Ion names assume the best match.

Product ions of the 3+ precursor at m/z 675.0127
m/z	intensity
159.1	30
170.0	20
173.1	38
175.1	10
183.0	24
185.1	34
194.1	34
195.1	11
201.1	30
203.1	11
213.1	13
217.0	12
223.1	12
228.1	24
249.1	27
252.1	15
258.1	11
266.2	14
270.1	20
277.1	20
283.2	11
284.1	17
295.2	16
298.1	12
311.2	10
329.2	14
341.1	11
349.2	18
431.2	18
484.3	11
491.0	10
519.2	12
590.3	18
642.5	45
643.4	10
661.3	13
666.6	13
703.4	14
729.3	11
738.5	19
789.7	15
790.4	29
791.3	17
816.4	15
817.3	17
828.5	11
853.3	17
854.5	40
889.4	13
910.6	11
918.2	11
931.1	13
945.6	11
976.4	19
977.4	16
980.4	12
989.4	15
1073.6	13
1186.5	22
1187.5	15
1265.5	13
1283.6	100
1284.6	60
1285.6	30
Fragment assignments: y11 at 1283.6; y11 13C at 1284.6; y11(2+) at 642.5; a2 at 173.1; b2 at 201.1; y6 at 790.4; b2-H2O at 183.0; y10 at 1186.5; b3-H2O at 270.1; y8 at 976.4; y3 at 431.2; y2 at 284.1; y6 13C at 791.3; y10 13C at 1187.5; y14(2+) at 789.7; y7 at 889.4; y11-H2O at 1265.5; y5 at 661.3; a6 at 519.2; b4-H2O at 341.1
Top hit: LSSASTGK(+8.01)PPLSVEDDFEK(+8.01) [99%]
Modified residues: a heavy SILAC label on K8 and a heavy SILAC label on K19; Mass error: +1.7 ppm; Explained intensity: 42%; Bond coverage: 10 of 18; Precursor neutral mass: 2022.016 Da; Stretches of unproven order: L1-S2, S3-S5, T6-K8, P10-L11, E18-K19

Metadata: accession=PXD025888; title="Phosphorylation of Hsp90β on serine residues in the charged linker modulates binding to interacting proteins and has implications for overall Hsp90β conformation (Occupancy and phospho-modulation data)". The specimen is from Homo sapiens. The experiment used Orbitrap Fusion as its mass spectrometer. Low-resolution MS/MS; allow 0.5 m/z on fragment masses.